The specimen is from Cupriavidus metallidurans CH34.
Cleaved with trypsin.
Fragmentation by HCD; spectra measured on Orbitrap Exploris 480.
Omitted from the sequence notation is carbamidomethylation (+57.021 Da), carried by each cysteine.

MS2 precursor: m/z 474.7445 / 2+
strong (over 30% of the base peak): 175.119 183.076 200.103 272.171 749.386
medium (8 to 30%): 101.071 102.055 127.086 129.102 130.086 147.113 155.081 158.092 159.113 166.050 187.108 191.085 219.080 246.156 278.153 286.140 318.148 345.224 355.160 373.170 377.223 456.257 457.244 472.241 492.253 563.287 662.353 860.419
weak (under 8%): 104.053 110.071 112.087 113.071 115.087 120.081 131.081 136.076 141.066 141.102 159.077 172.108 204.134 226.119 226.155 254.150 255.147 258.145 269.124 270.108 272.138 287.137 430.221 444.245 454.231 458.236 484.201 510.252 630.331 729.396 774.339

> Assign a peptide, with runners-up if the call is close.
AQSVADVMK, 0.99

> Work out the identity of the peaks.
147.113 y1 +K; 278.153 y2 +M; 377.223 y3 +V; 492.253 y4 +D; 563.287 y5 +A; 662.353 y6 +V; 749.386 y7 +S; 200.103 b2 +AQ; 287.137 b3 +S; 457.244 b5 +VA; 129.102 y1-18; 130.086 y1-17; 860.419 y8-17; 430.221 y8-18^2+; 183.076 b2-17; 269.124 b3-18; 270.108 b3-17; 172.108 a2; 258.145 internal-SVA; 286.140 internal-VAD; 373.170 internal-SVAD; 101.071 imm. Q; 104.053 imm. M

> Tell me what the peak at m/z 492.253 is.
m/z 492.253 is due to y4, that is, the last 4 residues (DVMK), charge 1+.